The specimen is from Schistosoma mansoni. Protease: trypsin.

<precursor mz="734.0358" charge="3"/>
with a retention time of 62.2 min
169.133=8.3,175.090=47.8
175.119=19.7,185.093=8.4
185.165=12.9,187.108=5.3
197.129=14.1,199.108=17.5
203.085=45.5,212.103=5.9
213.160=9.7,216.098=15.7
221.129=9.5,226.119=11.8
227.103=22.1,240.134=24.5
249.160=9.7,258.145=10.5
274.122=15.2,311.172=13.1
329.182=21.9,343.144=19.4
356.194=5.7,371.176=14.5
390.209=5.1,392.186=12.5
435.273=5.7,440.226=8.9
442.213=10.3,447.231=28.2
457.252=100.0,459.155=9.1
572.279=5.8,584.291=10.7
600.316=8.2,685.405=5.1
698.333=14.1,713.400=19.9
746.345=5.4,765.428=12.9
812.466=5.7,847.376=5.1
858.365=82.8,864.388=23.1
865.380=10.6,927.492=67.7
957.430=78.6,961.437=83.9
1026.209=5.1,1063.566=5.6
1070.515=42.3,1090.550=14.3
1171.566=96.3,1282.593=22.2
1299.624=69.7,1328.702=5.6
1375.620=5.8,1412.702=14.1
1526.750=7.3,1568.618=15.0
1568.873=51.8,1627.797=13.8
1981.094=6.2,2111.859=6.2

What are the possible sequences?
AMASVITNLQTLVC[Carbamidomethyl]NHGGASR
How sure: very strong

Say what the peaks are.
175.119 → y1 +R
390.209 → y4 +GAS
447.231 → y5 +G
584.291 → y6 +H
698.333 → y7 +N
858.365 → y8 +C[Carbamidomethyl]
957.430 → y9 +V
1070.515 → y10 +L
1171.566 → y11 +T
1299.624 → y12 +Q
1412.702 → y13 +L
1526.750 → y14 +N
1627.797 → y15 +T
203.085 → b2 +AM
274.122 → b3 +A
1282.593 → y12-NH3
343.144 → b4-H2O
442.213 → b5-H2O
175.090 → a2
185.165 → int. VI-CO
187.108 → int. SV
213.160 → int. VI
216.098 → int. TN
240.134 → int. ASV-H2O
258.145 → int. ASV
311.172 → int. ITN-H2O
329.182 → int. ITN
356.194 → int. NLQ

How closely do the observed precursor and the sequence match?
Expected m/z 734.0369; deviation -1.5 ppm.

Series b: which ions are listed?
b2 and b3.

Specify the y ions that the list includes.
y1, y4, y5, y6, y7, y8, y9, y10, y11, y12, y13, y14 and y15.

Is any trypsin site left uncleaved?
Count: 0.